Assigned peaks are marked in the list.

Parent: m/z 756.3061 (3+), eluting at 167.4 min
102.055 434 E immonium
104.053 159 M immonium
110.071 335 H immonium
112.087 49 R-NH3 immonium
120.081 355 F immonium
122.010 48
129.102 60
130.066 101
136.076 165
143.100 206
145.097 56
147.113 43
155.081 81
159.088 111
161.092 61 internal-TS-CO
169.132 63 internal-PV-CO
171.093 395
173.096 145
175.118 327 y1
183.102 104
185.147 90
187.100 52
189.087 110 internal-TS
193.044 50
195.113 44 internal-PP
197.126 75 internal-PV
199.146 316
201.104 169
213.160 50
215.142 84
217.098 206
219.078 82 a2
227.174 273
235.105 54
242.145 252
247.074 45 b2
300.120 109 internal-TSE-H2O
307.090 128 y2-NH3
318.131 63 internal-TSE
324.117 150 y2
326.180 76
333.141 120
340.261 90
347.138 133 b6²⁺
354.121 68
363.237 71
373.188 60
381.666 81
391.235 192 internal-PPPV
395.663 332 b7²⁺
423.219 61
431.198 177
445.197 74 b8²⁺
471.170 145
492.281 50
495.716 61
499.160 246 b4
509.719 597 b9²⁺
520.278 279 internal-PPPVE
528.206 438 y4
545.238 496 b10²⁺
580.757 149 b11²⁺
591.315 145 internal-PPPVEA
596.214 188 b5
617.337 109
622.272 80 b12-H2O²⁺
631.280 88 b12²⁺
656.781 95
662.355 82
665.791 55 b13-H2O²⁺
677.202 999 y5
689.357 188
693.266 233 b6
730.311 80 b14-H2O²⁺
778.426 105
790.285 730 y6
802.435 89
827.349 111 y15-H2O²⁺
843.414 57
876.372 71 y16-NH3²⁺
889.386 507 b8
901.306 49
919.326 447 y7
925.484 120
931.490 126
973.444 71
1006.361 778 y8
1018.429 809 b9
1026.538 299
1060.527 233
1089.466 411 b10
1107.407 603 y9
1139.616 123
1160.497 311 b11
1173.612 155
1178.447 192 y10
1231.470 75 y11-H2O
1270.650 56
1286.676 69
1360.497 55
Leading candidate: DMDHPPPVEAATSELC[Methylthio]GFC[Methylthio]R
Est. probability: 0.99
PTMs: methylthio (MMTS) blocking on C16 and methylthio (MMTS) blocking on C19
Molecular formula: C93H143N25O31S5
Calculated monoisotopic mass: 2265.8985 Da
Precursor mass error: -0.9 ppm
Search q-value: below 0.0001
Protein: Zyxin (ZYX, Q04584)
Taxon: Gallus gallus
Neutral mass: 2265.896 Da
Residues the ladder does not order: D1-M2, D3-H4, G17-F18

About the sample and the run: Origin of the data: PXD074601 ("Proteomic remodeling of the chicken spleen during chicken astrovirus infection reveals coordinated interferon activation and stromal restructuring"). Sample: Gallus gallus. Experimental condition: strain: specific-pathogen-free White Leghorn; material: spleen; time: 4 days post-infection. Digest: trypsin. Acquisition was done on Q Exactive.